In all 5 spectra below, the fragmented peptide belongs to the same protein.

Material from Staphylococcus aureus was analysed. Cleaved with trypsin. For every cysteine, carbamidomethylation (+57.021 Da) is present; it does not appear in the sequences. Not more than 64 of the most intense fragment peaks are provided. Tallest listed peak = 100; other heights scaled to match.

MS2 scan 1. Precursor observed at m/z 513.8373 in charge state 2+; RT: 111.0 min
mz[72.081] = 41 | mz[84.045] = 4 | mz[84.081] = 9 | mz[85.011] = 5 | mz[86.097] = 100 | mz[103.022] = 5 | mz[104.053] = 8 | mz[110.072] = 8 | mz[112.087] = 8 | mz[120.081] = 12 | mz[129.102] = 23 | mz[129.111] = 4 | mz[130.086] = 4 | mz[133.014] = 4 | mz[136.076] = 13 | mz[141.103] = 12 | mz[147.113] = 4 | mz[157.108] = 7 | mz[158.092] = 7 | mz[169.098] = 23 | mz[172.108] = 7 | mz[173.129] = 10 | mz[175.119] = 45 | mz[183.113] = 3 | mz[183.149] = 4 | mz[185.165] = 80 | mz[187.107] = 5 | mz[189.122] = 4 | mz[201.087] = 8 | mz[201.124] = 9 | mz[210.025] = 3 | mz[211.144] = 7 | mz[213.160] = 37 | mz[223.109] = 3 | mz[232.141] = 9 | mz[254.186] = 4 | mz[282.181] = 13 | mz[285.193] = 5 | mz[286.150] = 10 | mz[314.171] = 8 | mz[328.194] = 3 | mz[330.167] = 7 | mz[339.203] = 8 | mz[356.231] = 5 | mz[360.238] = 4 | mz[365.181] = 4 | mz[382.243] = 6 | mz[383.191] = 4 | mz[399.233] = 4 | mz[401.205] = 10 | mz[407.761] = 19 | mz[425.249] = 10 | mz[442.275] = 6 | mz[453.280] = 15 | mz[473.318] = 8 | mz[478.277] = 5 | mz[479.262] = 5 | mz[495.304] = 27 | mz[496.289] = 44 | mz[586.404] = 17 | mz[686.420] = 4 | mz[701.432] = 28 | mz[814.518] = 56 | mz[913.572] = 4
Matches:
* LVLDLIRGK (prob. 0.99)
Ions assigned: y1 147.113; y3 360.238; y4 473.318; y5 586.404; y6 701.432; y7 814.518; y7 2+ 407.761; y8 913.572; b2 213.160; y1-H2O 129.102; y1-NH3 130.086; y2-NH3 187.107; y5-NH3 2+ 285.193; a2 185.165; imm(V) 72.081; imm(K-NH3) 84.081; imm(L/I) 86.097; imm(R-NH3) 112.087

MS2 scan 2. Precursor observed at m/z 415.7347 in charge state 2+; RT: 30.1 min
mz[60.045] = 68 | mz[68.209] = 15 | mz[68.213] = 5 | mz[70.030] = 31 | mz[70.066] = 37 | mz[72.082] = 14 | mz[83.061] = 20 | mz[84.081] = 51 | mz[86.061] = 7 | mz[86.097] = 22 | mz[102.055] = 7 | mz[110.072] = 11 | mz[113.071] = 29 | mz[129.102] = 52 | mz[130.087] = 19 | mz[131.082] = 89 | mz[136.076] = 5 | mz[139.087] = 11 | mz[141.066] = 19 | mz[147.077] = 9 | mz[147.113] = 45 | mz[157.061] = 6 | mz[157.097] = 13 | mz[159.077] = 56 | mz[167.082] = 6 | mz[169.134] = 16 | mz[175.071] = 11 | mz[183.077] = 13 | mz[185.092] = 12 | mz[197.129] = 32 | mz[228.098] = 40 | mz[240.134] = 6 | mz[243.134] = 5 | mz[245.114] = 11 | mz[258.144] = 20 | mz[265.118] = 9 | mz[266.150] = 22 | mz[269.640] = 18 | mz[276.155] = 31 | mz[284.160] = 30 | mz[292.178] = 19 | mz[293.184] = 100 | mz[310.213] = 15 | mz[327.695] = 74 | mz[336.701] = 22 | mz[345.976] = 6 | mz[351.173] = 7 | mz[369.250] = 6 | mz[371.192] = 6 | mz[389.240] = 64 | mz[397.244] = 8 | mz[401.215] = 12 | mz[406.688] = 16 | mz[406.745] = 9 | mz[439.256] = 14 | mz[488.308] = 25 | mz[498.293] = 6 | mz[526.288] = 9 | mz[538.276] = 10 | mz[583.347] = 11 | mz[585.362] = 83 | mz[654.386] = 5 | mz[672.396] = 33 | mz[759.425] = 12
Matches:
* ASSPVIEK (prob. 0.99)
Ions assigned: y1 147.113; y2 276.155; y3 389.240; y4 488.308; y5 585.362; y5 2+ 293.184; y6 672.396; y6 2+ 336.701; y7 759.425; b2 159.077; y1-H2O 129.102; y1-NH3 130.087; y2-H2O 258.144; y6-H2O 654.386; y6-H2O 2+ 327.695; b2-H2O 141.066; b3-H2O 228.098; a2 131.082; internal SS-CO 147.077; internal SS-H2O 157.061; internal SP-CO 157.097; internal SP-H2O 167.082; internal PV-CO 169.134; internal SS 175.071; internal SP 185.092; internal PV 197.129; internal IE 243.134; internal SPV-H2O 266.150; internal SPV 284.160; internal PVI 310.213; internal SSPV 371.192; internal SPVI 397.244; internal PVIE 439.256; imm(S) 60.045; imm(P) 70.066; imm(V) 72.082; imm(K-NH3) 84.081; imm(L/I) 86.097; imm(E) 102.055

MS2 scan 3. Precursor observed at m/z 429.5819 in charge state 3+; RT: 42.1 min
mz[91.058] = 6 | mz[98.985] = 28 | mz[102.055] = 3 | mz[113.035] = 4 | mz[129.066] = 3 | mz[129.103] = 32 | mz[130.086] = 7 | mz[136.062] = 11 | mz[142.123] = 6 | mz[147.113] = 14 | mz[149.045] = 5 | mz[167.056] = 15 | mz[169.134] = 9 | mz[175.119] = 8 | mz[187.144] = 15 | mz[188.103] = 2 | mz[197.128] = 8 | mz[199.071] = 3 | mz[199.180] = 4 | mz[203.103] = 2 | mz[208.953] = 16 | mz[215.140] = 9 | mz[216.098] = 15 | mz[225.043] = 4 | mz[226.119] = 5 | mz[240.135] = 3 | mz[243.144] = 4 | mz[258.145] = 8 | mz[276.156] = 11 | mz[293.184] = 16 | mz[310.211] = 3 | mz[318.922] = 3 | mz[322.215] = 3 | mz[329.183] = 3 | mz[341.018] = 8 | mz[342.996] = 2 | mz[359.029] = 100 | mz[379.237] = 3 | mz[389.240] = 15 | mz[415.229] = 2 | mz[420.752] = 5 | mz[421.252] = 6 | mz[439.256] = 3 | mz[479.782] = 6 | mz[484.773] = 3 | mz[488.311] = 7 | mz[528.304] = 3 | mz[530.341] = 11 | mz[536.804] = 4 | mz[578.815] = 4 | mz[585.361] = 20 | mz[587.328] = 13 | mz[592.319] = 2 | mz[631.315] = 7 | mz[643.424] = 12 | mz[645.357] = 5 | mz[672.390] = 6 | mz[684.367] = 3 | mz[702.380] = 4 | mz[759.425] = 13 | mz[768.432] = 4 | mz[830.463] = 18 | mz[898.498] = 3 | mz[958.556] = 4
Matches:
* LTNKASSPVIEK (prob. 0.99)
Ions assigned: y1 147.113; y2 276.156; y3 389.240; y4 488.311; y5 585.361; y5 2+ 293.184; y6 672.390; y7 759.425; y8 830.463; y9 958.556; y9 2+ 479.782; y10 2+ 536.804; y11 2+ 587.328; b2 215.140; b3 329.183; b7 702.380; b9 898.498; y1-H2O 129.103; y1-NH3 130.086; y2-H2O 258.145; y11-NH3 2+ 578.815; b2-H2O 197.128; b7-H2O 684.367; a2 187.144; internal PVI 310.211; internal TNKA 415.229; internal PVIE 439.256; imm(E) 102.055

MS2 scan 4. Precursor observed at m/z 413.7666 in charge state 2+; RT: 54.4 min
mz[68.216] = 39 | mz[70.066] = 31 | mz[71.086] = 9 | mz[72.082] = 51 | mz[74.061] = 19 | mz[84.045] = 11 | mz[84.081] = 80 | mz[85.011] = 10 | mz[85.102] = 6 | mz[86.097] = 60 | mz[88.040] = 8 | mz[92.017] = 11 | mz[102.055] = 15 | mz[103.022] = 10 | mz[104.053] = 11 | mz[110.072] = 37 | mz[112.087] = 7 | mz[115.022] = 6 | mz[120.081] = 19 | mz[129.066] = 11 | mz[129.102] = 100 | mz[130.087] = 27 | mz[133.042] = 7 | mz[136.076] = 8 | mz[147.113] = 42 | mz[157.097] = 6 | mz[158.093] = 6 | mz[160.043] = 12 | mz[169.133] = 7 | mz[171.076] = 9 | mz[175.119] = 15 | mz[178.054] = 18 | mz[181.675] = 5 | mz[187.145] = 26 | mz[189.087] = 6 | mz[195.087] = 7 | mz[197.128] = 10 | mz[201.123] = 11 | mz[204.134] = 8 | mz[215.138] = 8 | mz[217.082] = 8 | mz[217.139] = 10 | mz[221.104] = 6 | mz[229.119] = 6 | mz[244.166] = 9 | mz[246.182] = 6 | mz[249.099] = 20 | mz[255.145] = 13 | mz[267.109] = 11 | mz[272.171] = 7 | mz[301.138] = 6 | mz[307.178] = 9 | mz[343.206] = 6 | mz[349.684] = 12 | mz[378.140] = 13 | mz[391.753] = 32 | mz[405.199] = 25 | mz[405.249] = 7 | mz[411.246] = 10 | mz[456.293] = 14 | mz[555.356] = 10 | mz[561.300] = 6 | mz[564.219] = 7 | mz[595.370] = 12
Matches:
* TIRIAPR (prob. 0.99)
Ions assigned: y1 175.119; y2 272.171; y3 343.206; y4 456.293; b2 215.138; b5 555.356; y1-NH3 158.093; y2-NH3 255.145; y5-NH3 595.370; b2-H2O 197.128; a1 74.061; a2 187.145; precursor-NH3 2+ 405.249; imm(P) 70.066; imm(L/I) 86.097; imm(R-NH3) 112.087

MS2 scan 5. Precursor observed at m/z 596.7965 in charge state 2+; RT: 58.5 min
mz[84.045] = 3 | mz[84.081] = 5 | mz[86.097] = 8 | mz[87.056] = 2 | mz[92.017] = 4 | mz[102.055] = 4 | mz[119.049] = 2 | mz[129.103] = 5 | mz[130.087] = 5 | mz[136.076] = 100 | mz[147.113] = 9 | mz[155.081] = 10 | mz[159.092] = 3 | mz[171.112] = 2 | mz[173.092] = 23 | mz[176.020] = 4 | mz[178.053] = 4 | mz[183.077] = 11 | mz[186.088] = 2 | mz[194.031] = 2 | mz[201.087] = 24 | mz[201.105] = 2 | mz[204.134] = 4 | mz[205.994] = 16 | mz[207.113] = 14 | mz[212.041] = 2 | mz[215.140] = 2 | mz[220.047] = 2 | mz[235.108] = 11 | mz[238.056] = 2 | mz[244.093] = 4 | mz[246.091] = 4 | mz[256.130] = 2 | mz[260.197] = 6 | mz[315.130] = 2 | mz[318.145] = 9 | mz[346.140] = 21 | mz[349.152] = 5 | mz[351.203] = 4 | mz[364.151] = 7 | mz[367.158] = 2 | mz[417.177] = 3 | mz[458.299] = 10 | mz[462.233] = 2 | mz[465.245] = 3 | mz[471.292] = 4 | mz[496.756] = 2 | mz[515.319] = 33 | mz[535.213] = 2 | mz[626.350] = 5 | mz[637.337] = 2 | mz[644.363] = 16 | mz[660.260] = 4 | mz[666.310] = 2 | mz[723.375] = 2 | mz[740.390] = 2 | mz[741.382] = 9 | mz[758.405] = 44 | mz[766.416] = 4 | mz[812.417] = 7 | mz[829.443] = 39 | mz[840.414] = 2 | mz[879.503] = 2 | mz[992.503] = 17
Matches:
* EAYANEGPTLK (prob. 0.99)
Ions assigned: y1 147.113; y2 260.197; y4 458.299; y5 515.319; y6 644.363; y7 758.405; y8 829.443; y9 992.503; y9 2+ 496.756; b2 201.087; b3 364.151; y1-H2O 129.103; y1-NH3 130.087; y6-H2O 626.350; y7-H2O 740.390; y7-NH3 741.382; y8-NH3 812.417; b2-H2O 183.077; b3-H2O 346.140; b4-H2O 417.177; b6-H2O 660.260; a1 102.055; a2 173.092; internal GP 155.081; internal AN 186.088; internal AY-CO 207.113; internal TL 215.140; internal AY 235.108; internal NE 244.093; internal GPT 256.130; internal ANE 315.130; internal YAN 349.152; imm(E-H2O) 84.045; imm(K-NH3) 84.081; imm(L/I) 86.097; imm(N) 87.056; imm(Y) 136.076

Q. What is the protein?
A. Large ribosomal subunit protein uL22 (rplV, Q99S26).

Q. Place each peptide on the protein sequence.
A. TIRIAPR (9-15), LVLDLIRGK (19-27), LTNKASSPVIEK (38-49), ASSPVIEK (42-49), EAYANEGPTLK (73-83).

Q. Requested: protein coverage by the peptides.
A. 39 of 117 residues; coverage 33%.